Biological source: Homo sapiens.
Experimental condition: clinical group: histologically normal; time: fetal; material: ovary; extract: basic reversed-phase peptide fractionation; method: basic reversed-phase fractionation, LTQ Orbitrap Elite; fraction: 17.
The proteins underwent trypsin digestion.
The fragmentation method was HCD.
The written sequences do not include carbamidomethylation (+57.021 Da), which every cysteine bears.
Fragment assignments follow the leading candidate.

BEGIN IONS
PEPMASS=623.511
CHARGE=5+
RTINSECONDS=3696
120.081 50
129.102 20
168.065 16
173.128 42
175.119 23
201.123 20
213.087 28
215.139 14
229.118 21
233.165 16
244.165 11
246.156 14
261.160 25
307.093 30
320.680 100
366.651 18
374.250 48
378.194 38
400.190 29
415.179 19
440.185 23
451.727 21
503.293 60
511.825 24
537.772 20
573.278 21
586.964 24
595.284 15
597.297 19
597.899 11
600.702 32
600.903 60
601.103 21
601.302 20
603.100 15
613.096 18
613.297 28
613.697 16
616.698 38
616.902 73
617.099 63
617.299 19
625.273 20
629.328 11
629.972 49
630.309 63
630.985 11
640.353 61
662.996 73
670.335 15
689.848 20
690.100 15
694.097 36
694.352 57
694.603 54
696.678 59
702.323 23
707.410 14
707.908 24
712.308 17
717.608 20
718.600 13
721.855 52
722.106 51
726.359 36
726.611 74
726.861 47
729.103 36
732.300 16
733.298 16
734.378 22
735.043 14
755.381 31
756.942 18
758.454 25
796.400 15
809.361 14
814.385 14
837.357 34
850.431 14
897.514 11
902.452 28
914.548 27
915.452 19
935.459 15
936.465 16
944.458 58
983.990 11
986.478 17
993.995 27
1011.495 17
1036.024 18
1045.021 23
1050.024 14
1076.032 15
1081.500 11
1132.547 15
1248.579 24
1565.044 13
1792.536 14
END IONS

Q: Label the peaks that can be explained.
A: y1 (175.119) | y2 (246.156) | y3 (374.250) | y4 (503.293) | y5 (640.353) | y5^2+ (320.680) | y6 (755.381) | y6^2+ (378.194) | y7 (902.452) | y7^2+ (451.727) | y9^2+ (537.772) | y10^2+ (595.284) | y14^3+ (586.964) | y15^2+ (944.458) | y15^3+ (629.972) | y16^2+ (993.995) | y16^3+ (662.996) | y17^3+ (696.678) | y18^3+ (734.378) | y25^5+ (600.702) | y13-H2O^2+ (814.385) | y15-H2O^2+ (935.459) | b13-NH3^2+ (726.359) | b17-H2O^2+ (1011.495) | imm. F (120.081) | y25^5+ iso1 (600.903) | y25^5+ iso2 (601.103) | y25^5+ iso3 (601.302) | y15^3+ iso1 (630.309) | b13-NH3^2+ iso1 (726.861)

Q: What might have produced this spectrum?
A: NPEGRFPDLTVELNRWDTAFDHEKAR - high